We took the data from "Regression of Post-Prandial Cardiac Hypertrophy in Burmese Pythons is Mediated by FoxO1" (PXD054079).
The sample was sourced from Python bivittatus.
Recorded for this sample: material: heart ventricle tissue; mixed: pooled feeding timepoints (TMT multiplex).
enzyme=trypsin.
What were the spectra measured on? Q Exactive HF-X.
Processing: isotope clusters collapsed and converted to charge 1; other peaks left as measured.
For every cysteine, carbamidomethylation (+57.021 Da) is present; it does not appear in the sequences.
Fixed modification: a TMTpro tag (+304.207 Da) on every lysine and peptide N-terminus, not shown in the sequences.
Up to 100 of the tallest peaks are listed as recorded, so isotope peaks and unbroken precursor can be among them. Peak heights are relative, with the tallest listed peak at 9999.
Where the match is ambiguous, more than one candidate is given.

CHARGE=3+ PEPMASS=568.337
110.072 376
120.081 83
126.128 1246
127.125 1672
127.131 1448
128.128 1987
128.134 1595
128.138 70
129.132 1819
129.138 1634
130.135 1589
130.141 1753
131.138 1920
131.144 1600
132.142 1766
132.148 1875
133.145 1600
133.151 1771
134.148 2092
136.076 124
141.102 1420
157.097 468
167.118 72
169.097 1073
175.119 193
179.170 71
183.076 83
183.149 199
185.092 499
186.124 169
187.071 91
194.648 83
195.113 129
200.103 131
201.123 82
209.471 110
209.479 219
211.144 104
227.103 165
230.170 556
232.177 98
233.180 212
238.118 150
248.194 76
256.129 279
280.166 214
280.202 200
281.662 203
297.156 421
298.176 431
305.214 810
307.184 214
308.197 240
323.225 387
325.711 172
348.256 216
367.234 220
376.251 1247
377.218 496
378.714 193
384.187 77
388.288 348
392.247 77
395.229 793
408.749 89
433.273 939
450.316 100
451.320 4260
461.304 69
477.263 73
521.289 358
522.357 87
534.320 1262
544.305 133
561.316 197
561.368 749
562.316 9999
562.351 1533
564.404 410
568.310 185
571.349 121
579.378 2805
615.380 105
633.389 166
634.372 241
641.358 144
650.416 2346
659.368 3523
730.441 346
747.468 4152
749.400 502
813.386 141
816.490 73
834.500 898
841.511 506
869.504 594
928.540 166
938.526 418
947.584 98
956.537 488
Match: AGEPPLSPAQK
Match probability: 0.99
Theoretical neutral mass: 1701.9911 Da
Matched intensity: 91%
Bond coverage: 10 of 10
Protein: Microtubule-associated protein (MAP4, A0A9F5IVT9)
Residues: 489-499
Taxon: Python bivittatus
Observed mass: 1701.989 Da
Residues the ladder does not order: none
Annotation: 126.128 tag reporter, 127.125 tag reporter, 127.131 tag reporter, 128.128 tag reporter, 128.134 tag reporter, 128.138 tag reporter, 129.132 tag reporter, 129.138 tag reporter, 130.135 tag reporter, 130.141 tag reporter, 131.138 tag reporter, 131.144 tag reporter, 132.142 tag reporter, 132.148 tag reporter, 133.145 tag reporter, 133.151 tag reporter, 134.148 tag reporter, 141.102 int. PA-28, 157.097 int. SP-28, 167.118 int. PP-28, 169.097 int. PA, 183.149 int. PL-28, 185.092 int. SP, 187.071 int. GE, 195.113 int. PP, 200.103 int. AQ, 201.123 int. LS, 211.144 int. PL, 227.103 int. EP, 238.118 int. SPA-18, 256.129 int. SPA, 280.166 int. PLS-18, 297.156 int. PAQ, 298.176 int. PLS, 305.214 intact tag, 308.197 int. PPL, 325.711 y3^2, 348.256 a1, 376.251 b1, 384.187 int. SPAQ, 395.229 int. PPLS, 408.749 y5-18^2, 433.273 b2, 451.320 y1, 534.320 a3, 544.305 b3-18, 561.368 y2-18, 562.316 b3, 562.351 y2-17, 571.349 y8^2, 579.378 y2, 633.389 y3-17, 641.358 b4-18, 650.416 y3, 659.368 b4, 730.441 y4-17, 747.468 y4, 816.490 y5-18, 834.500 y5, 841.511 a6, 869.504 b6, 928.540 a7, 938.526 b7-18, 947.584 y6, 956.537 b7